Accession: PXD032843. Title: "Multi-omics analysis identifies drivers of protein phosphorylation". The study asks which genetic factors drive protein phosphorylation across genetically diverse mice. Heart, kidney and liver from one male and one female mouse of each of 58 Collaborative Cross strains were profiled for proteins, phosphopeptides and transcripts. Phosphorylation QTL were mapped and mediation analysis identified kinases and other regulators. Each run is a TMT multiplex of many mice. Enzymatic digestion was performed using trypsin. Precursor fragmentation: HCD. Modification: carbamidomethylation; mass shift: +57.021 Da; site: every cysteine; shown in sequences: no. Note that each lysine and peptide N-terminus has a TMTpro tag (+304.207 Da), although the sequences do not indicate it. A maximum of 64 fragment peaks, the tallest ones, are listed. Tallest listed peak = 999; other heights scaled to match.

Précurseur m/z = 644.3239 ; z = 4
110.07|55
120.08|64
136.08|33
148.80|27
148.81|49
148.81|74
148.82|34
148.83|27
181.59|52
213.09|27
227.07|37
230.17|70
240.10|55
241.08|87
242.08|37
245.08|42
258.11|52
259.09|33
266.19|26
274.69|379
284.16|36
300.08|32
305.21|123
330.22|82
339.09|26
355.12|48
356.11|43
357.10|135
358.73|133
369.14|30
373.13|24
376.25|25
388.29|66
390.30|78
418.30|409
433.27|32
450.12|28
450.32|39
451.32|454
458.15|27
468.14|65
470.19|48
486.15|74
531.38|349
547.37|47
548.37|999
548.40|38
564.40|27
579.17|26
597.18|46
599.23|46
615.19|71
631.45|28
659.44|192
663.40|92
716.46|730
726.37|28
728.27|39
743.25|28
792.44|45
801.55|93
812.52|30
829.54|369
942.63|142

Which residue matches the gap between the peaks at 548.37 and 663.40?
Difference 115.03, in line with aspartate (D) (residue mass 115.03).

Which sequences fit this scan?
LLQGLLGS[Phospho]DDEEQEDPK
Estimated probability: 99%

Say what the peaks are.
213.09: internal DP; 227.07: internal DE-H2O; 240.10: internal EQ-H2O; 241.08: internal EE-H2O; 245.08: internal DE; 258.11: internal EQ; 259.09: internal EE; 274.69: y2++; 305.21: whole tag; 355.12: internal QED-H2O; 373.13: internal QED; 390.30: a1; 418.30: b1; 451.32: y1; 470.19: internal QEDP; 531.38: b2; 548.37: y2; 631.45: a3; 659.44: b3; 663.40: y3; 716.46: b4; 792.44: y4; 801.55: a5; 812.52: b5-NH3; 829.54: b5; 942.63: b6

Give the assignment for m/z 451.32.
m/z 451.32 = y1; the last residue (K), charge 1+.

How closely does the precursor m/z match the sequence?
With a calculated m/z of 644.3262, the error comes to -3.6 ppm.

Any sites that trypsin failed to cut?
No missed cleavages.

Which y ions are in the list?
y1, y2, y3 and y4.